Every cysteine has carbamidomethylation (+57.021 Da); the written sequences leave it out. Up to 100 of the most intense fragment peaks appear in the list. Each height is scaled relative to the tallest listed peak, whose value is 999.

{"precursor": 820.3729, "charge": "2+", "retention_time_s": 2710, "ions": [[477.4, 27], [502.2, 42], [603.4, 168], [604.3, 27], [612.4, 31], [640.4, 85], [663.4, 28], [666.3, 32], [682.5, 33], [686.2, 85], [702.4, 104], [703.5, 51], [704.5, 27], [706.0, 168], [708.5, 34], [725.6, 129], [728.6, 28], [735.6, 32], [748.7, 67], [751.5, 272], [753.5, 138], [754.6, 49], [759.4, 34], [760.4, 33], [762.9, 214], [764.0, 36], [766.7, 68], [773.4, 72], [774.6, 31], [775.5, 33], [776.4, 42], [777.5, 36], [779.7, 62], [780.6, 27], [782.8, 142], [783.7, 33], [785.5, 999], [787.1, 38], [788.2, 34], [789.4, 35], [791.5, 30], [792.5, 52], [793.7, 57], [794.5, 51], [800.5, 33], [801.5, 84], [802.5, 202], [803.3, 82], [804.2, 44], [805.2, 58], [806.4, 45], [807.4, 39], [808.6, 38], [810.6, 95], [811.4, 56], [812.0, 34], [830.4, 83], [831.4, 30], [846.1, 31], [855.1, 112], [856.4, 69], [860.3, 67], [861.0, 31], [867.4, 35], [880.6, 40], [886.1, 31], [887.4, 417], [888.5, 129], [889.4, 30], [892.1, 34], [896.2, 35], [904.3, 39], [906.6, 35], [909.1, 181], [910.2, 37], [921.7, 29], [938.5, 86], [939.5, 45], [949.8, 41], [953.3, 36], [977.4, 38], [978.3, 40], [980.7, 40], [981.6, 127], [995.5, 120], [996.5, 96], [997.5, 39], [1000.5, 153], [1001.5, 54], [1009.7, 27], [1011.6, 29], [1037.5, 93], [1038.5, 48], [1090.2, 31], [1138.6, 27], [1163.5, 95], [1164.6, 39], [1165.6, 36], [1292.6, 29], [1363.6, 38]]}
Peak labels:
y4: 502.2
y5: 603.4
y5 isotope: 604.3
a5: 612.4
b5: 640.4
y6: 702.4
y6 isotope: 703.5
b6: 753.5
b6 isotope: 754.6
y7: 773.4
y7 isotope: 774.6
b7-H2O: 792.5
b7: 810.6
y8: 830.4
y8 isotope: 831.4
y9: 887.4
y9 isotope: 888.5
b9: 938.5
b9 isotope: 939.5
y10: 1000.5
y10 isotope: 1001.5
b10: 1037.5
b10 isotope: 1038.5
b11: 1138.6
y11: 1163.5
y11 isotope: 1164.6
y12: 1292.6
y13: 1363.6
Best hit: IYAEYLGGAVTCDAH
Est. probability: 99%
Matched intensity: 31%; Backbone bonds with an ion: 10 of 14; Protein match: 3-oxoacyl-[acyl-carrier-protein] synthase (CHLRE_11g467723v5, A0A2K3D7U3); Protein positions: 294-308; Residues whose order the peaks leave open: I1-Y2, C12-H15

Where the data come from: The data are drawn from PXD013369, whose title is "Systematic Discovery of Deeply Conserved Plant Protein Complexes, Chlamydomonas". The sample derives from Chlamydomonas reinhardtii. Recorded for this sample: run type: fraction series; material: whole cells; fraction: 50. Digested with trypsin. Precursor fragmentation: CID. Expect fragment mass errors of up to 0.5 m/z.